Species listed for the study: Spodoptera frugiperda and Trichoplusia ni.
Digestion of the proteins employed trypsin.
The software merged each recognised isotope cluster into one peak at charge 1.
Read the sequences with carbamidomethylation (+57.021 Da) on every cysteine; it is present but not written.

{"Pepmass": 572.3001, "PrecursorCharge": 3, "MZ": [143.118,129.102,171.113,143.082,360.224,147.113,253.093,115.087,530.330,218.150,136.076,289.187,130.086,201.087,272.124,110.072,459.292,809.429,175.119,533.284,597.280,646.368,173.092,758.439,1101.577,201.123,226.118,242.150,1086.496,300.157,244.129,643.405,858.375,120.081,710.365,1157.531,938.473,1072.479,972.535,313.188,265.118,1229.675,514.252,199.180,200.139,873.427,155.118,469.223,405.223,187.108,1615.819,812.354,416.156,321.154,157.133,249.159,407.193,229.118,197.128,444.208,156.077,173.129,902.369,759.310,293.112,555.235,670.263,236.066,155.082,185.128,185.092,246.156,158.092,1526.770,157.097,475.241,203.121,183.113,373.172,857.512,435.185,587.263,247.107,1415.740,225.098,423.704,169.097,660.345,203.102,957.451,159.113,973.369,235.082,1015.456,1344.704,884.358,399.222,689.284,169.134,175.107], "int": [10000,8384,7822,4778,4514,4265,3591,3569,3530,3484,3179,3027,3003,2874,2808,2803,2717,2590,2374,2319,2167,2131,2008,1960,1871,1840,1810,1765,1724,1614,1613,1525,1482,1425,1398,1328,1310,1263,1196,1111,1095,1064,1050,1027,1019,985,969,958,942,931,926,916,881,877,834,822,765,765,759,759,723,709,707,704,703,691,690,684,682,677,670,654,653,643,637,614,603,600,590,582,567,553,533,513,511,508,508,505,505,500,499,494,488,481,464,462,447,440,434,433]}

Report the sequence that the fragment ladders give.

Precursor at m/z 572.3001 and 3+, hence neutral mass 1713.878 Da.

y ions read from the C-terminal end; the starting point is water plus a proton (19.018):
y1 147.113: +128.095 = K
y2 218.150: +71.037 = A
y3 289.187: +71.037 = A
y4 360.224: +71.037 = A
y5 459.292: +99.068 = V
y6 530.330: +71.038 = A
y8 758.439: +228.109 = a gap that may be D + L/I, or E + V, or M + P (this step gives no order)
y9 857.512: +99.073 = V
y10 972.535: +115.023 = D
y11 1101.577: +129.042 = E
y12 1229.675: +128.098 = K
y13 1344.704: +115.029 = D
y14 1415.740: +71.036 = A
y16 1615.819: +200.079 = a gap that may be A + E (this step gives no order)
From the end of the y ladder to the whole peptide (MH+): 99.07 = V

The b series is read from the N-terminus and starts from a proton (1.007):
b2 171.113: +170.106 = a gap that may be A + V, or G + L/I (this step gives no order)
b3 300.157: +129.044 = E
b? 957.451: +657.294 = a gap that this step does not resolve
b? 1072.479: +115.028 = D

From b 171.113, y 1615.819 and the neutral mass: 71.04 = A
From b 1072.479, y 530.330 and the neutral mass: 113.08 = L/I

The matched peptide is VAEADKEDVDLAVAAAK, calculated mass 1713.878 Da. The masses do not tell L from I, so that choice is not read from the ladders.

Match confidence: almost certain, 99%
Peak annotations: y1-H2O 129.102 | y1-NH3 130.086 | a2 143.118 | y1 147.113 | b2 171.113 | y2-H2O 200.139 | y2-NH3 201.123 | y2 218.150 | internal-AVA 242.150 | internal-AEA 272.124 | y3 289.187 | b3 300.157 | internal-AVAA 313.188 | y4 360.224 | internal-DKE 373.172 | internal-VDLA 399.222 | internal-EADK 444.208 | y5 459.292 | y6 530.330 | y8 758.439 | y9 857.512 | b9 957.451 | y10 972.535 | b10 1072.479 | y11 1101.577 | y12 1229.675 | y13 1344.704 | y14 1415.740 | y15-H2O 1526.770 | y16 1615.819